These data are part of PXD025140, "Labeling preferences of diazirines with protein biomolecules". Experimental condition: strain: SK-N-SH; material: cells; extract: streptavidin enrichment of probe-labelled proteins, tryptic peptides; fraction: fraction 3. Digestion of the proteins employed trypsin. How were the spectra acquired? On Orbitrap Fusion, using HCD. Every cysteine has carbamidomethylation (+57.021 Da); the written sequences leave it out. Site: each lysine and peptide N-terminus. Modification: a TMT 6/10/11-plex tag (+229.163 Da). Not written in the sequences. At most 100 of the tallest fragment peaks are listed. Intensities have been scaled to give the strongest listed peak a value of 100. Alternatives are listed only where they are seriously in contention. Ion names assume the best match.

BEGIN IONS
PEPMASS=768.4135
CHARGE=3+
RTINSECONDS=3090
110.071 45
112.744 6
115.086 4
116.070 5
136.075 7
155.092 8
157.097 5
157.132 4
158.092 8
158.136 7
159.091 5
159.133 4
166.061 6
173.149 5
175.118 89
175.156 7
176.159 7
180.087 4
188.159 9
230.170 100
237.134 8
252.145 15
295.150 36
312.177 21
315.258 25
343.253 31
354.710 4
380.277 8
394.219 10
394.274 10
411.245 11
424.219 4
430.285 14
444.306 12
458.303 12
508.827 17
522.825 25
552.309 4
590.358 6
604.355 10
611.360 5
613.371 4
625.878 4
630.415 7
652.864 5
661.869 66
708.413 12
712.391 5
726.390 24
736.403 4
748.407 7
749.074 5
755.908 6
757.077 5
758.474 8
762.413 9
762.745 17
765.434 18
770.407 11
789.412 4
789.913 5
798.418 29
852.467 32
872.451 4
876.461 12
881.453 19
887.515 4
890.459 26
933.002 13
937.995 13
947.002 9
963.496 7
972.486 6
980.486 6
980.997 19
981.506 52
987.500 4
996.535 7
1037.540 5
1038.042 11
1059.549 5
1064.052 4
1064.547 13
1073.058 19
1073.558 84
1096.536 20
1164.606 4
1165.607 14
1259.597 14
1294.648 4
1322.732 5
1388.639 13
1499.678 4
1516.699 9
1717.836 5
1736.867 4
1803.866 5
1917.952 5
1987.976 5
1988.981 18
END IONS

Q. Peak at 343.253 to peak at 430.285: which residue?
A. The spacing comes out at 87.032. That corresponds to serine (S), residue mass 87.032.

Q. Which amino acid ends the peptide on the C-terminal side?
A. It is arginine (R).

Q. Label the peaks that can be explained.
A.
175.12,y1 +R
312.18,y2 +H
411.25,y3 +V
611.36,y5 +SI
708.41,y6 +P
354.71,y6^2
765.43,y7 +G
852.47,y8 +S
981.51,y9 +E
1096.54,y10 +D
1259.60,y11 +Y
1388.64,y12 +E
1516.70,y13 +Q
981.00,y15^2 +SK
343.25,b1 +I
430.29,b2 +S
394.27,b3^2 +K
458.30,b4^2 +Q
522.83,b5^2 +E
604.36,b6^2 +Y
1322.73,b7 +D
661.87,b7^2
726.39,b8^2 +E
798.42,b10^2 +SG
890.46,b12^2 +PS
947.00,b13^2 +I
996.54,b14^2 +V
158.09,y1-NH3
295.15,y2-NH3
394.22,y3-NH3
748.41,y7-NH3
963.50,y9-H2O
1499.68,y13-NH3
972.49,y15-NH3^2
652.86,b7-H2O^2
789.41,b10-H2O^2
881.45,b12-H2O^2
938.00,b13-H2O^2
315.26,a1
762.41,precursor-H2O^3
762.75,precursor-NH3^3
237.13,internal VH
110.07,H immonium
136.08,Y immonium
230.17,cleaved tag
789.91,b10-H2O^2 M+1

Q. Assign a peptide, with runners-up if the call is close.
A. ISKQEYDESGPSIVHR
Confidence: 99%
Competing matches: none

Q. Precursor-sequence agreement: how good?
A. The theoretical value, m/z 768.4180, yields a relative error of -5.9 ppm.

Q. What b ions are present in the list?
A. b1, b2, b3, b4, b5, b6, b7, b8, b10, b12, b13 and b14.

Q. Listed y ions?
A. y1, y2, y3, y5, y6, y7, y8, y9, y10, y11, y12, y13 and y15.